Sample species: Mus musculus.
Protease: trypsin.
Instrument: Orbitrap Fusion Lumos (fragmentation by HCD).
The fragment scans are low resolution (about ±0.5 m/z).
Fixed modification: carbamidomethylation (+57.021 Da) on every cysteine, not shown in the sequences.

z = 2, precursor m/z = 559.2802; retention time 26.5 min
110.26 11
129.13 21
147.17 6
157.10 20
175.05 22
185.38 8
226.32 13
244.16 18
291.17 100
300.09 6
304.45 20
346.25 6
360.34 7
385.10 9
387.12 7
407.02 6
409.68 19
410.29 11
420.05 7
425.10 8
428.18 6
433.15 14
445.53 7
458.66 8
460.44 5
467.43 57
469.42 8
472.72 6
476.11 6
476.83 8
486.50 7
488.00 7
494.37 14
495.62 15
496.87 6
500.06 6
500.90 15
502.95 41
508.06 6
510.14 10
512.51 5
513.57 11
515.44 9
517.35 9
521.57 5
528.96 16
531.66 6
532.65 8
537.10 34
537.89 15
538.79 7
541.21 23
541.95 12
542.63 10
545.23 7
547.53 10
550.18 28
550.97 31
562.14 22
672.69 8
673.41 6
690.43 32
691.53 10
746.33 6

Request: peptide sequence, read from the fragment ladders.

Given a precursor m/z of 559.2802 and a charge of 2+, the neutral mass equals 1116.546 Da.

Reading from the C-terminal end, the y series starts at water plus a proton (19.018):
y1 175.05: +156.03 = R
y3 433.15: +258.10 = a mass that would fit E + E
y4 562.14: +128.99 = E
y5 690.43: +128.29 = K/Q
Spacing between the final y ion and MH+: 427.12 = an unresolved gap

b-ion series, N-terminus onward, starting at 1.007 (a proton):
b 300.09: +299.08 = a gap that may be L/I + W (this step gives no order)
b 428.18: +128.09 = K/Q

That gives <299.08>(K/Q)(K/Q)E<258.10>R; these steps do not settle the rest.

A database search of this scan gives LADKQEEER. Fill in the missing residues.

299.08 = LAD (calculated 299.148)
258.10 = EE (calculated 258.085)
Whole peptide: calculated 1116.541 Da, measured 1116.546.

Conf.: 0.99
Identified fragments:
467.43: y7++
502.95: y8++
690.43: y5+
550.18: prec-H2O++
562.14: y4+
175.05: y1+
157.10: a2+ or y1-H2O+
409.68: y6++
433.15: y3+
691.53: y5+ M+1
545.23: y4-NH3+
300.09: b3+
428.18: b4+